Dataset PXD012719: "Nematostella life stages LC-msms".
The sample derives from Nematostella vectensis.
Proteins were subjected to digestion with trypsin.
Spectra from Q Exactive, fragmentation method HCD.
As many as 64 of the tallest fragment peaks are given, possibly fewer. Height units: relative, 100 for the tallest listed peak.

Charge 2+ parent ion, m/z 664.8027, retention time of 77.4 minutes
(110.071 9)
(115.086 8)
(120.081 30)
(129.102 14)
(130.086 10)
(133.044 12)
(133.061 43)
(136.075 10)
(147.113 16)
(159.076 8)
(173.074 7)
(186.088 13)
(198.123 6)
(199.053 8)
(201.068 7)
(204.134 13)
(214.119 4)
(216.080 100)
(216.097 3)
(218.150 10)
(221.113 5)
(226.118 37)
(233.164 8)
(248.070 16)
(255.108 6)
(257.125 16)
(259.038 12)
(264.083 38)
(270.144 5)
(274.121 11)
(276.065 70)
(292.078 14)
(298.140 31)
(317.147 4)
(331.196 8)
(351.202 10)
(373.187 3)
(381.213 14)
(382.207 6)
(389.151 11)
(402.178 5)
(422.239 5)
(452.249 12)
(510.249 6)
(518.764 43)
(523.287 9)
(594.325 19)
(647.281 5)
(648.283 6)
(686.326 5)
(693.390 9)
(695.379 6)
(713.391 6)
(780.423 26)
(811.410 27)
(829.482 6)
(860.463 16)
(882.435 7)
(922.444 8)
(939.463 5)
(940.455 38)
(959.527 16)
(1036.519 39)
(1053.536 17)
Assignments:
y1 +K: 147.113
y2 +A: 218.150
y3 +Y: 381.213
y4 +A: 452.249
y5 +A: 523.287
y6 +A: 594.325
y7 +V: 693.390
y8 +S: 780.423
y9 +C[Carbamidomethyl]: 940.455
y10 +L: 1053.536
b2 +DC[Carbamidomethyl]: 276.065
b3 +L: 389.151
y1-H2O: 129.102
y1-NH3: 130.086
y8-NH3 2+: 382.207
y9-H2O: 922.444
y10-NH3: 1036.519
y10-NH3 2+: 518.764
a2: 248.070
int(AAA): 214.119
immonium C(cam): 133.044
immonium Y: 136.075
Top candidate: DC[Carbamidomethyl]LC[Carbamidomethyl]SVAAAYAK - 99%
Chemical formula: C55H89N15O19S2
Monoisotopic mass: 1327.5901 Da
Precursor mass error: +0.6 ppm
Share of listed intensity explained: 42%
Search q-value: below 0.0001
Neutral mass: 1327.591 Da
Residues the ladder does not order: D1-C2